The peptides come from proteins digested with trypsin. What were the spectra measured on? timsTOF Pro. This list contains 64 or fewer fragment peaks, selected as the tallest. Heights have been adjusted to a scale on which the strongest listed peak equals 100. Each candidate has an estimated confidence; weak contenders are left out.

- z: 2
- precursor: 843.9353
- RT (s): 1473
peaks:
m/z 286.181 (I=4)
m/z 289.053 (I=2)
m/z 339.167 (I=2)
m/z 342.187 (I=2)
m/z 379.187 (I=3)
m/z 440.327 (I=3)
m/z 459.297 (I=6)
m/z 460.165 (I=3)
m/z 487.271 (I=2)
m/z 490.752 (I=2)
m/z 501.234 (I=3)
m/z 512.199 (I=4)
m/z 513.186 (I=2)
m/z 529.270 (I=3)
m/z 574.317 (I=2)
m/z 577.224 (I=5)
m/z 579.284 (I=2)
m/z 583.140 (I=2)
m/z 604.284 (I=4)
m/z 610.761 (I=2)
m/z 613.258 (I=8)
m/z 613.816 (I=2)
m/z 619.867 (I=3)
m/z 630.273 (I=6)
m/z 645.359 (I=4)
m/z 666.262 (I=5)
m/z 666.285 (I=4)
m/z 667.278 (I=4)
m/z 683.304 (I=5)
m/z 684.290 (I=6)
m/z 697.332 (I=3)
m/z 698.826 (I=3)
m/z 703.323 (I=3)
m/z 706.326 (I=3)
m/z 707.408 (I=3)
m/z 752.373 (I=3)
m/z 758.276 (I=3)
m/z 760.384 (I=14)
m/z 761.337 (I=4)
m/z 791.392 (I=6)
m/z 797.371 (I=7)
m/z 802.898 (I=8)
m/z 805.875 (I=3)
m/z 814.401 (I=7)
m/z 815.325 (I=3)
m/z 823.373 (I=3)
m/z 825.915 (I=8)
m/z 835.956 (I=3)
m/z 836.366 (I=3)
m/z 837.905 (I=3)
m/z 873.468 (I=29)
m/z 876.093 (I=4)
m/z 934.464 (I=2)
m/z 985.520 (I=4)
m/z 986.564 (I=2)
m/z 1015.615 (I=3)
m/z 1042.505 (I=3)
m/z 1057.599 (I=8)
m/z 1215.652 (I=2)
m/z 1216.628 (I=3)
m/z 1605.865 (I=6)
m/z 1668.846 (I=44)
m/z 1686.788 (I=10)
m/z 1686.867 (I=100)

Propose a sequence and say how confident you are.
{"QLDDGTAIIDADALQK": "very high, 99%"}

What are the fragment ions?
y4: 459.297
y5: 574.317
y6: 645.359
y7: 760.384
y8: 873.468
y9: 986.564
y10: 1057.599
y12: 1215.652
b6: 630.273
b8: 814.401
b10: 1042.505
b3-18: 339.167
b5-17: 512.199
b6-17: 613.258
b7-18: 683.304
b7-17: 684.290
b8-17: 797.371

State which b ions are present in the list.
b6, b8 and b10.

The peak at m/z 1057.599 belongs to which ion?
m/z 1057.599 = y10; the last 10 residues (AIIDADALQK), charge 1+.